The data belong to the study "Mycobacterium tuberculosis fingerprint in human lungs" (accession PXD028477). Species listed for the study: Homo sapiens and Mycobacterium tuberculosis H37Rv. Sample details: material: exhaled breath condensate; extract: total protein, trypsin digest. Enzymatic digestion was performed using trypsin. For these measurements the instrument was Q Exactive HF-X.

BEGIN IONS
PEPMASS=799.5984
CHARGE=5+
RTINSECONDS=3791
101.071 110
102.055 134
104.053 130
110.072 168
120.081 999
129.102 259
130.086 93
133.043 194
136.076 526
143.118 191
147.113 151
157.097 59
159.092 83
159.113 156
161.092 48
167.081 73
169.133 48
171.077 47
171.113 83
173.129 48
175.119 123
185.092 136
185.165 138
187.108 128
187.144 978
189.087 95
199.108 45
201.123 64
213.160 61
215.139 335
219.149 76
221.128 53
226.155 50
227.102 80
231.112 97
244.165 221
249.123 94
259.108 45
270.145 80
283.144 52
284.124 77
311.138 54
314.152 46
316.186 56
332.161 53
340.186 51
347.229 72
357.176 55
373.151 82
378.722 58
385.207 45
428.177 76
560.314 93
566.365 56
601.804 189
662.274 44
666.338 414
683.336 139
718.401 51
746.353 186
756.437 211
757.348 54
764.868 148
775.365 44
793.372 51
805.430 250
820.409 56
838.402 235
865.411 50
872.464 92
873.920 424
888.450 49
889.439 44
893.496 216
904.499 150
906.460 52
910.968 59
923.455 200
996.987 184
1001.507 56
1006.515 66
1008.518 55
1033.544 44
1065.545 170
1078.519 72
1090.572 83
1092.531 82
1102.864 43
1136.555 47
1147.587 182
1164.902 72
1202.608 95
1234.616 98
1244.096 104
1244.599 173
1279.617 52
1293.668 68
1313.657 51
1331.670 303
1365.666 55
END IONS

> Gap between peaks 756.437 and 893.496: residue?
Between the peaks lies a gap of 137.059, matching histidine (H), for which the residue mass is 137.059.

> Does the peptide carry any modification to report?
No.

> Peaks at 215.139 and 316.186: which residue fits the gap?
The two peaks differ by 101.047; this matches threonine (T), residue mass 101.048.

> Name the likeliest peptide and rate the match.
TLTSVSVFVDHHLAPSFYFVAFYYHGDHPVANSLR [0.99]

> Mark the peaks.
120.08 [imm(F)], 187.14 [a_2], 136.08 [imm(Y)], 873.92 [y_15++], 215.14 [b_2], 838.40 [y_14++], 893.50 [y_8], 756.44 [y_7], 923.46 [y_16++], 143.12 [int. VA-CO], 601.80 [y_11++], 996.99 [y_17++], 1244.60 [y_21++ M+1], 1065.55 [y_10], 110.07 [imm(H)], 159.11 [int. SV-CO], 764.87 [y_13++], 683.34 [y_12++], 185.09 [int. PS], 187.11 [int. SV], 175.12 [y_1], 1244.10 [y_21++], 1202.61 [y_11], 189.09 [int. TS], 560.31 [y_5], 171.11 [int. VA], 167.08 [int. PS-H2O], 1164.90 [y_30+++], 1078.52 [y_18++], 201.12 [int. SL], 157.10 [int. PS-CO], 910.97 [b_17-H2O++], 378.72 [y_7++], 316.19 [b_3], 1001.51 [b_18++], 1008.52 [y_9], 1365.67 [y_12], 311.14 [int. FY], 332.16 [int. PSF], 1279.62 [y_22++], 283.14 [int. FY-CO], 865.41 [y_15-NH3++], 173.13 [int. SL-CO], 161.09 [int. TS-CO], 171.08 [int. TS-H2O], 314.15 [int. PSF-H2O], 385.21 [b_4-H2O], 1102.86 [y_28+++]
Probably mixed in: ETTFNSLLC[Carbamidomethyl]PSGGEVSEELSLK (3+), giving 147.11 [y_1], 347.23 [y_3], 718.40 [y_6], 793.37 [b_7], 805.43 [y_7], 904.50 [y_8], 906.46 [b_8], 1033.54 [y_9], 1147.59 [y_11], 1234.62 [y_12], 1331.67 [y_13]